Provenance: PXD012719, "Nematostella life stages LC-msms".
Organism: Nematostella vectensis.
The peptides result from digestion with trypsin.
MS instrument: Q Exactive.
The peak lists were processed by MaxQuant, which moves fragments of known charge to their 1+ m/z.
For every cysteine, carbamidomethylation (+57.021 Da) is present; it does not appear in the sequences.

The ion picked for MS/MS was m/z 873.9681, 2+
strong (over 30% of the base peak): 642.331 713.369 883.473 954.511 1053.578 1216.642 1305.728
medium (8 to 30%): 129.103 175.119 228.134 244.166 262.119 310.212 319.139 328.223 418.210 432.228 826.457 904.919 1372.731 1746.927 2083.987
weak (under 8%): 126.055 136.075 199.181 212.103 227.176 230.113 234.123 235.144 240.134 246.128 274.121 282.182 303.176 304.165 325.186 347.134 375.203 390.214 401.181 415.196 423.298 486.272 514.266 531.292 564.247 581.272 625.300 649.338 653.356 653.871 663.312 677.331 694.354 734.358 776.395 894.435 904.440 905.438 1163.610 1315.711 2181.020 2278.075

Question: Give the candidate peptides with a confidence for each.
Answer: INFGVYVAGLAPNQQR [0.98]

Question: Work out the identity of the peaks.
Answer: 954.51 (y9+); 883.47 (y8+); 1216.64 (y11+); 642.33 (y5+); 713.37 (y6+); 1053.58 (y10+); 1746.93 (prec+); 418.21 (int NFGV); 826.46 (y7+); 319.14 (int NFG); 1372.73 (y13+); 228.13 (b2+); 175.12 (y1+); 432.23 (b4+); 262.12 (int NF); 136.08 (immonium Y); 677.33 (b6-NH3+); 531.29 (b5+); 415.20 (b4-NH3+); 625.30 (y5-NH3+); 1315.71 (y12+); 694.35 (b6+); 304.17 (int FGV); 776.40 (b7-NH3+); 514.27 (b5-NH3+); 282.18 (int LAP); 375.20 (b3+); 234.12 (int NF-CO); 212.10 (int PN); 303.18 (y2+)